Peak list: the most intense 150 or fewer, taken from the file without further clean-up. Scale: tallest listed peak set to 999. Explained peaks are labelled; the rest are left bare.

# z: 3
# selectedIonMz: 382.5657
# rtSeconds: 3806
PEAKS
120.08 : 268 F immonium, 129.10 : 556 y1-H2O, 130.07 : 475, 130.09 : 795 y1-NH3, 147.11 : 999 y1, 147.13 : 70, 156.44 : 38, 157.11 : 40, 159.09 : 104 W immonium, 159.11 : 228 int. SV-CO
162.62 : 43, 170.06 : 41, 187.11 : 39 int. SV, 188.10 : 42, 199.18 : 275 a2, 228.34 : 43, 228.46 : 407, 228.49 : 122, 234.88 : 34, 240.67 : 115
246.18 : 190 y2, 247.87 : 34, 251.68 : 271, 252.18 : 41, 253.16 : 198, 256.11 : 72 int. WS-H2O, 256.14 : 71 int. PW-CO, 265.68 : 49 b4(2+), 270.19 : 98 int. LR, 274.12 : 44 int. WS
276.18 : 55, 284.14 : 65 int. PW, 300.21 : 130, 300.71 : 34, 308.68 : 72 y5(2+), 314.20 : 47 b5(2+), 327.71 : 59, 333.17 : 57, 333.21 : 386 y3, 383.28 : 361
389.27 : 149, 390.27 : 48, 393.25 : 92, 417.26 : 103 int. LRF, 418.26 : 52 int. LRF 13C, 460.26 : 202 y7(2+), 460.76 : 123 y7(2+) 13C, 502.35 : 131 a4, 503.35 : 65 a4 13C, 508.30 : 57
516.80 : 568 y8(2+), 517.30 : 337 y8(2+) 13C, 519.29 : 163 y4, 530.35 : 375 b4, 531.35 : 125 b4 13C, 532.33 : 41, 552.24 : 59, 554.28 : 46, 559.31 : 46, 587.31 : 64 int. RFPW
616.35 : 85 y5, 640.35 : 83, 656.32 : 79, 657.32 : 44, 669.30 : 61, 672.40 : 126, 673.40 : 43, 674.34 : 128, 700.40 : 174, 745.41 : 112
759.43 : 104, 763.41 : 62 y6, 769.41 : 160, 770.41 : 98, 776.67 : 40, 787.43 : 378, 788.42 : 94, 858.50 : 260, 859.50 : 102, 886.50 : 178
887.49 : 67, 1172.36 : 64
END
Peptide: LLRFPWSVK (99%)
Theoretical neutral mass: 1144.6757 Da
Intensity explained: 55%
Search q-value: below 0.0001
Species: Homo sapiens
Precursor neutral mass: 1144.675 Da
Residues the ladder does not order: none

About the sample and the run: The analysed material came from Homo sapiens. Digestion: trypsin. Which instrument and fragmentation? Orbitrap Exploris 480 and HCD.